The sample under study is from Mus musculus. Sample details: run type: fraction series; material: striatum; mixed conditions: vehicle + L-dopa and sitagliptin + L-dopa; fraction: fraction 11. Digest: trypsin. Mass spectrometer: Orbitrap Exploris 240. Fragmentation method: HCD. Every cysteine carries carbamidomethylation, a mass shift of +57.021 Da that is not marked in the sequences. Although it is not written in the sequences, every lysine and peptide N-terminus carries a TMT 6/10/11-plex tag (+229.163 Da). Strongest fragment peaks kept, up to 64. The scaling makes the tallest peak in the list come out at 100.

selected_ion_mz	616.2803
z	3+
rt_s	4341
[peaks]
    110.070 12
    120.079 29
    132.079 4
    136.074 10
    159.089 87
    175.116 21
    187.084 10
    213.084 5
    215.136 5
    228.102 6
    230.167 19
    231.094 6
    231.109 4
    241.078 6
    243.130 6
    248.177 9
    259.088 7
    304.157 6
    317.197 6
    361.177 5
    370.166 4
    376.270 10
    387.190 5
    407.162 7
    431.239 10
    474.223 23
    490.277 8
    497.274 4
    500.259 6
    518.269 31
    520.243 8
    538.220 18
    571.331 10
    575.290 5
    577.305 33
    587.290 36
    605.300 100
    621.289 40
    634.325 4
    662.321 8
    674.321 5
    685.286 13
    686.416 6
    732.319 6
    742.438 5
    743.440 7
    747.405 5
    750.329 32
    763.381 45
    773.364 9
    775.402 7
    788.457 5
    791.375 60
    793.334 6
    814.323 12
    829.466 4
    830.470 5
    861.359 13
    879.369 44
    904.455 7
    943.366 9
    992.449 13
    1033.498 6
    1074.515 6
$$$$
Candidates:
1. SNSSWLEEFSM(ox)ER (confident, 99%)
Modified residues: oxidation on M11
Monoisotopic mass: 1845.8406 Da
Error: -11.7 ppm
Matched intensity: 79%
Cleavages seen: 11 of 12
Residues the ladder does not order: S10-M11
Identified fragments: 120.08 -> imm. F, 159.09 -> imm. W, 175.12 -> y1, 215.14 -> int(LE-CO), 230.17 -> intact tag, 231.09 -> int(EE-CO), 241.08 -> int(EE-H2O), 243.13 -> int(LE), 259.09 -> int(EE), 304.16 -> y2, 317.20 -> b1, 387.19 -> y3-CH4SO, 431.24 -> b2, 474.22 -> y4-CH4SO, 490.28 -> a3, 500.26 -> b3-H2O, 518.27 -> b3, 538.22 -> y4, 577.31 -> a4, 587.29 -> b4-H2O, 605.30 -> b4, 621.29 -> y5-CH4SO, 685.29 -> y5, 750.33 -> y6-CH4SO, 763.38 -> a5, 773.36 -> b5-H2O, 791.38 -> b5, 814.32 -> y6, 879.37 -> y7-CH4SO, 904.46 -> b6, 943.37 -> y7, 992.45 -> y8-CH4SO, 1033.50 -> b7